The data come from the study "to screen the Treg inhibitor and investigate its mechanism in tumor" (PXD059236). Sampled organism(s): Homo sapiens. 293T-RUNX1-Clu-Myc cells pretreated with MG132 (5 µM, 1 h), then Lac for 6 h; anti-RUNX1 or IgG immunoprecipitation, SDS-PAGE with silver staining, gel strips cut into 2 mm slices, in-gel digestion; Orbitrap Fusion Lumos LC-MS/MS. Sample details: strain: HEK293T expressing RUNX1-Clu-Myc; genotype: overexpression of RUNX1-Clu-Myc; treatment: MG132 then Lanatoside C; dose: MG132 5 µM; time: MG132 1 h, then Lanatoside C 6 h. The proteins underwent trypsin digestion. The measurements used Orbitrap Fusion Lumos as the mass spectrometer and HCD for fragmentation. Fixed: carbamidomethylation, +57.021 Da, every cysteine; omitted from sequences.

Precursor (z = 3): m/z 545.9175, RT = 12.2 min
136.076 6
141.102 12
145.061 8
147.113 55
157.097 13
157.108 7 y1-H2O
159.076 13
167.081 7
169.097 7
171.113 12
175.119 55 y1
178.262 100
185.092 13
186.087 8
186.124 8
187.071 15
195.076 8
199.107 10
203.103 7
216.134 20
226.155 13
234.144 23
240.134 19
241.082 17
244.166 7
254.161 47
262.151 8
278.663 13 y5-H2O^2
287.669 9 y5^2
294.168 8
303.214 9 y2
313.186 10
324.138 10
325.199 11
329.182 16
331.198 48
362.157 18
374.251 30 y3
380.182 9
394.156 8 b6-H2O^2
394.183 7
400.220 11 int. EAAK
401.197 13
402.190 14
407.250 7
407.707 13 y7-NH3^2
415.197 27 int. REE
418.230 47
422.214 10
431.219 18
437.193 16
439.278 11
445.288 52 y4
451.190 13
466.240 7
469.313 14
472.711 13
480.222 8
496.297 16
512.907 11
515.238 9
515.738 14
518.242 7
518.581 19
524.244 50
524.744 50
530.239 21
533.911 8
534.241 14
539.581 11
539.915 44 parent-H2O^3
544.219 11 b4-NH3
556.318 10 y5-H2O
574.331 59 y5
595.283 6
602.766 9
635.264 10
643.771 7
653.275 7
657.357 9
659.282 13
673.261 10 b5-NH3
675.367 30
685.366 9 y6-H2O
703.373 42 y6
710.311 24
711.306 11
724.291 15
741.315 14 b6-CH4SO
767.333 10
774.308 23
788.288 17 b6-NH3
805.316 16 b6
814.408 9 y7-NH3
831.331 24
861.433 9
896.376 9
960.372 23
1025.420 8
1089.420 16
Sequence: QM[Oxidation]REEDQEEAAKR
Chance of being right: 0.99
PTMs: oxidation on M2
Chemical formula: C63H106N22O27S
Calculated mass: 1634.7318 Da
Precursor mass error: -0.7 ppm
Explained intensity: 27%
From protein: Ribosome biogenesis regulatory protein homolog (RRS1, Q15050)
Location: 291-303
Observed mass: 1634.731 Da
Probably co-isolated: RPM[Oxidation]EEDGEEKSPSK, charge 3, m/z 545.58; its peaks: y1 147.113, y2 234.144, b2 254.161, y3 331.198, b3 401.197, y4 418.230, b4 530.239, b5 659.282, y6 675.367, b6 774.308, b7 831.331, y8 861.433, b8 960.372, b9 1089.420